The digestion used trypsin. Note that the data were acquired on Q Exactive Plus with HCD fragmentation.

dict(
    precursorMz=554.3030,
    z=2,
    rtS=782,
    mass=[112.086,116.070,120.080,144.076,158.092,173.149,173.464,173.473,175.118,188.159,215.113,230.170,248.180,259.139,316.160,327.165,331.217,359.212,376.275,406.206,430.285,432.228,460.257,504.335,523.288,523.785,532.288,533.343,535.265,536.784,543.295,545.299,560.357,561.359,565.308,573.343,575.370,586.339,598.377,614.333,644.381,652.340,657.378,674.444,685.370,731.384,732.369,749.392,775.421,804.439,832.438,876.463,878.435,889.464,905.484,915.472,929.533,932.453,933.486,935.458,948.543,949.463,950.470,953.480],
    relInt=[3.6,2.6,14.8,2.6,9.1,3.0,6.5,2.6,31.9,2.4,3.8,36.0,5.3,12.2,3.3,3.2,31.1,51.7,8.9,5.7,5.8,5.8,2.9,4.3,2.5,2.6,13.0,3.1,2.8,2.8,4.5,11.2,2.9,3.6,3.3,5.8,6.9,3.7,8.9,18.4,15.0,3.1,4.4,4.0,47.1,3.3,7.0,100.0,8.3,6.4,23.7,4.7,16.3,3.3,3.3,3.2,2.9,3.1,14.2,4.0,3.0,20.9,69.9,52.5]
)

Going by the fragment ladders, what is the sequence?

From precursor m/z 554.3030 and charge 2+, the neutral mass comes to 1106.591 Da.

From the C-terminus, the y series, with water plus one proton (19.018) as its origin:
y1 175.118: +156.100 = R
y(n) 565.308: +390.190 = unidentified residues
y(n) 652.340: +87.032 = S
y(n) 749.392: +97.052 = P
What remains between the final y ion and the whole peptide (MH+)? 358.21 = E with the terminal +229.16

Take a proton (1.007) as the start and read the b series from the N-terminus:
b1 359.212: +358.205 = E with the terminal +229.16
b3 543.295: +184.083 = possibly P + S
b4 614.333: +71.038 = A
b5 685.370: +71.037 = A
b6 832.438: +147.068 = F
b7 933.486: +101.048 = T
How far from the last b ion to MH+ minus water? 156.10 = R

Record: peptide (+229.16)-EPSAAFTR, matched; mass 1106.592 Da, calculated.

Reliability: 99%
Peak annotations: 112.09 is imm(R-NH3), 120.08 is imm(F), 158.09 is y1-NH3, 175.12 is y1, 230.17 is whole tag, 259.14 is y2-NH3, 327.17 is int PSAA, 331.22 is a1, 359.21 is b1, 406.21 is y3-NH3, 543.30 is b3, 545.30 is p-H2O^2, 565.31 is y5, 586.34 is a4, 614.33 is b4, 652.34 is y6, 657.38 is a5, 685.37 is b5, 731.38 is y7-H2O, 732.37 is y7-NH3, 749.39 is y7, 804.44 is a6, 832.44 is b6, 905.48 is a7, 915.47 is b7-H2O, 933.49 is b7